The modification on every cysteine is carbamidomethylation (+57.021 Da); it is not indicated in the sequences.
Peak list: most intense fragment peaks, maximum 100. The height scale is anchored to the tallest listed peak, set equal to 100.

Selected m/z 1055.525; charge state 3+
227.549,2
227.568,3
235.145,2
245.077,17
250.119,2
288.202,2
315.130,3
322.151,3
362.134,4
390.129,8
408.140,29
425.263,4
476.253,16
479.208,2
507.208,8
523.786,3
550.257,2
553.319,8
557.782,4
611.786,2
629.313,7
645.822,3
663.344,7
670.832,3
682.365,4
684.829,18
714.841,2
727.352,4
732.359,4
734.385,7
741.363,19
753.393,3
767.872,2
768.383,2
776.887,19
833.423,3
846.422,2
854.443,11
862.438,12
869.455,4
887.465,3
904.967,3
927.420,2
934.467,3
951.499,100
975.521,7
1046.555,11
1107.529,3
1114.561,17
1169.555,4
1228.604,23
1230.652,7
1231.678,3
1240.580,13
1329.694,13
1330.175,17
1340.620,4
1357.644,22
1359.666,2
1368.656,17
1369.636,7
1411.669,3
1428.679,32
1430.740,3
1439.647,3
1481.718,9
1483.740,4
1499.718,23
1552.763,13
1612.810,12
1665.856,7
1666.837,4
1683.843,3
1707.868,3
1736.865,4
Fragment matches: 951.499 (y_8); 1428.679 (y_12); 408.140 (b_3); 1499.718 (y_13); 1228.604 (y_10); 1357.644 (y_11); 741.363 (b_13^2+); 776.887 (b_14^2+); 684.829 (b_12^2+); 1114.561 (y_9); 1368.656 (b_12); 245.077 (b_2); 476.253 (y_8^2+); 1240.580 (b_11); 1329.694 (y_24^2+); 1552.763 (b_14); 1612.810 (y_14); 854.443 (y_7); 1046.555 (y_19-NH3^2+); 1481.718 (b_13); 390.129 (b_3-H2O); 507.208 (b_4); 553.319 (y_4); 663.344 (int(PSHVEL)); 1665.856 (b_15); 425.263 (y_3); 557.782 (y_9^2+); 1736.865 (b_16); 1340.620 (y_11-NH3); 1666.837 (y_15-NH3); 682.365 (y_5); 732.359 (b_13-H2O^2+); 1169.555 (b_10); 753.393 (y_6); 1683.843 (y_15); 934.467 (y_8-NH3); 322.151 (int(PSH)); 315.130 (int(AEN)); 1411.669 (y_12-NH3); 833.423 (b_15^2+); 1107.529 (b_20^2+); 768.383 (b_14-NH3^2+); 714.841 (y_12^2+); 611.786 (b_11-H2O^2+); 927.420 (b_8); 767.872 (b_14-H2O^2+); 550.257 (int(PSHVE)); 288.202 (y_2)
Interpretation: EDYVPSHVELAQLALAAENYPTAEQHLR
Certainty: 0.98
Cleavages seen: 21 of 27

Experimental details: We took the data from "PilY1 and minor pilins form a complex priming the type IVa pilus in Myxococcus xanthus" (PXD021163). Source species: Myxococcus xanthus DK 1622. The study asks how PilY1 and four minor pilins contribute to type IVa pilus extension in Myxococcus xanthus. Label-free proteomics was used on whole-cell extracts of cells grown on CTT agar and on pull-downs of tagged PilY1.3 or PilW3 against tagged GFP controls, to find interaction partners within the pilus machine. Conditions of this sample: strain: DK1622 derivative. For digestion, trypsin was used. Measured on Q Exactive.